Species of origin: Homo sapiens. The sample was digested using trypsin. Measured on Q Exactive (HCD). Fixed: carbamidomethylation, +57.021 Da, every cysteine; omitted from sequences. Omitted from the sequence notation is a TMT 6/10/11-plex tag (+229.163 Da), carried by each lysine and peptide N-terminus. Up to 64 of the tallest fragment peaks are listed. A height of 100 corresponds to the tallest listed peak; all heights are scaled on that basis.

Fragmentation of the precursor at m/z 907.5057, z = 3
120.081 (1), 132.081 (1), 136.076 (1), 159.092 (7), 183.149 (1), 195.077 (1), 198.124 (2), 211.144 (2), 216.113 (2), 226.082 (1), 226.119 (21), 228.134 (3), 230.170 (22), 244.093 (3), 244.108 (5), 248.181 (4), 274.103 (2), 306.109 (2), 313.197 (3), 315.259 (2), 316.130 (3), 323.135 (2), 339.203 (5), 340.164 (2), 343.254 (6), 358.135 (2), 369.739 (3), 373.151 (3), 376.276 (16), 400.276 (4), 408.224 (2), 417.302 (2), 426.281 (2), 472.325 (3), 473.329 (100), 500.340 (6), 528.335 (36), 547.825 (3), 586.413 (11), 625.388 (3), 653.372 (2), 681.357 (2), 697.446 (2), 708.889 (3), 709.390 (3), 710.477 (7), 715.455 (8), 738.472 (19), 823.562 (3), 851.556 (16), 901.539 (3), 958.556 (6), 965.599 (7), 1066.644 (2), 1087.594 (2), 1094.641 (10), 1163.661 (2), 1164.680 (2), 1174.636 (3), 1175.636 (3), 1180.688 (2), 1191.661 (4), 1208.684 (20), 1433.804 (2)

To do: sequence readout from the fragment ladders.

A neutral mass of 2719.495 Da follows from the precursor at m/z 907.5057 with charge 3+.

Start at 19.018 (water plus a proton) and follow the y series from the C-terminus:
y1 376.276: +357.258 = K(+229.16)
y2 473.329: +97.053 = P
y3 586.413: +113.084 = L/I
y4 715.455: +129.042 = E
y5 901.539: +186.084 = W
y6 958.556: +57.017 = G
y7 1087.594: +129.038 = E
y8 1174.636: +87.042 = S
MH+ minus the last y ion: 1545.87 = an open gap

Take a proton (1.007) as the start and read the b series from the N-terminus:
b1 343.254: +342.247 = L/I with the terminal +229.16
b2 400.276: +57.022 = G
b3 528.335: +128.059 = Q
b4 625.388: +97.053 = P
b5 738.472: +113.084 = L/I
b6 851.556: +113.084 = L/I
b7 965.599: +114.043 = N
b8 1094.641: +129.042 = E
b9 1208.684: +114.043 = N
b11 1433.804: +225.120 = maybe P + Q; order not shown

From b 1433.804, y 1174.636 and the neutral mass: 113.07 = L/I

That gives LGQPLLNEN(225.120 Da)LSEGWELPK; these steps do not settle the rest. Each L may be isoleucine.

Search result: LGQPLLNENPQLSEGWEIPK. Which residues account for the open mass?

PQ accounts for the 225.120 gap (calc. 225.111).
The whole peptide comes to 2719.495 Da, against 2719.495 measured.

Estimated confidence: very strong, 99%
Identified fragments:
376.276 y(1)
473.329 y(2)
586.413 y(3)
715.455 y(4)
901.539 y(5)
958.556 y(6)
1087.594 y(7)
1174.636 y(8)
343.254 b(1)
400.276 b(2)
528.335 b(3)
625.388 b(4)
738.472 b(5)
851.556 b(6)
965.599 b(7)
1094.641 b(8)
1208.684 b(9)
1433.804 b(11)
697.446 y(4)-H2O
1191.661 b(9)-NH3
315.259 a(1)
500.340 a(3)
710.477 a(5)
823.562 a(6)
1066.644 a(8)
1180.688 a(9)
183.149 int(PL-CO)
198.124 int(QP-CO)
211.144 int(PL)
216.113 int(GW-CO)
226.082 int(NE-H2O)
226.119 int(QP)
228.134 int(LN)
244.093 int(NE)
244.108 int(GW)
274.103 int(SEG)
316.130 int(WE)
339.203 int(QPL)
340.164 int(NPQ)
358.135 int(NEN)
373.151 int(EGW)
681.357 int(PLLNEN)
159.092 immonium W
230.170 whole tag
1175.636 y(8) M+1